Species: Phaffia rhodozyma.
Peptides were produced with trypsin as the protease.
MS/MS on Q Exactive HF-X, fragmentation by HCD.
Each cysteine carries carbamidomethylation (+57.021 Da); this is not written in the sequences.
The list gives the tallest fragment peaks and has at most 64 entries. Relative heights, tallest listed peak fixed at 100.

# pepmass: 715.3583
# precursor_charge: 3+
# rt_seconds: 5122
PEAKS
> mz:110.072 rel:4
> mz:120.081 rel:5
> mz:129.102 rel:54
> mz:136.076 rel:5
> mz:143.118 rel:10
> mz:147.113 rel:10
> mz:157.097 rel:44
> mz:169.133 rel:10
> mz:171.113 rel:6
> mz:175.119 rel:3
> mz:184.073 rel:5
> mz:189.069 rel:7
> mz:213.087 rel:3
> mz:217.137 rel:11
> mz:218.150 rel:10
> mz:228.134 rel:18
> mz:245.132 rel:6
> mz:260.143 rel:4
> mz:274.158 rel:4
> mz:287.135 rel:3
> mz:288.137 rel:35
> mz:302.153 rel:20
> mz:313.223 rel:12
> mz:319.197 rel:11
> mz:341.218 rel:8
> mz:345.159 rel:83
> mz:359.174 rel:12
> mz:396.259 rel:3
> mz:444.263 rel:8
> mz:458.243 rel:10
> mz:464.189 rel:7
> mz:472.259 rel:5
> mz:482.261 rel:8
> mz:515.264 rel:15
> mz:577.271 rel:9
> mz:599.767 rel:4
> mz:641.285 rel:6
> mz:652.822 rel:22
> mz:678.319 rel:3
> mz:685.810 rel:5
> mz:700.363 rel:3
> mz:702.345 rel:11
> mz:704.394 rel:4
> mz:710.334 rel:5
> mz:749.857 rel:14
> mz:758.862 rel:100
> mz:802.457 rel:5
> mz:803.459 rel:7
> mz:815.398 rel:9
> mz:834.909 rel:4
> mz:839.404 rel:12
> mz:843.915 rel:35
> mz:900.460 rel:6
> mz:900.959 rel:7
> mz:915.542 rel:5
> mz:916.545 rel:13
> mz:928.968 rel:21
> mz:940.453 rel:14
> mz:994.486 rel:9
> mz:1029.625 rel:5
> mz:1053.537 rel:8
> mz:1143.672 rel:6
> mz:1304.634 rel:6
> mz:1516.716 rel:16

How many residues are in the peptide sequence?
It has 20 residues.

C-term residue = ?
K (lysine).

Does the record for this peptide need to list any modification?
Yes, it has carbamylation on the N-terminus.

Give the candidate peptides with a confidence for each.
(carb)-LMGLGLPDGGHLTHGYYTAK
Confidence: high, 90%

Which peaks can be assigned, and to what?
  147.113 y1+ +K
  218.150 y2+ +A
  319.197 y3+ +T
  482.261 y4+ +Y
  702.345 y6+ +GY
  839.404 y7+ +H
  940.453 y8+ +T
  1053.537 y9+ +L
  1304.634 y12+ +GGH
  652.822 y12++
  710.334 y13++ +D
  1516.716 y14+ +P
  758.862 y14++
  815.398 y15++ +L
  843.915 y16++ +G
  900.460 y17++ +L
  928.968 y18++ +G
  994.486 y19++ +M
  157.097 b1+ +(carb)-L
  288.137 b2+ +M
  345.159 b3+ +G
  458.243 b4+ +L
  515.264 b5+ +G
  749.857 y14-H2O++
  834.909 y16-H2O++
  129.102 a1+
  260.143 a2+
  143.118 GL-CO internal
  171.113 GL internal
  189.069 MG internal
  213.087 PD internal
  228.134 GLG internal
  302.153 MGL internal
  341.218 GLGL internal
  359.174 MGLG internal
  464.189 PDGGH internal
  577.271 PDGGHL internal
  110.072 immonium H
  136.076 immonium Y
  900.959 y17++ iso1

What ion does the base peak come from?
m/z: 758.862 | Ion: y14++ | Description: the last 14 residues (PDGGHLTHGYYTAK), charge 2+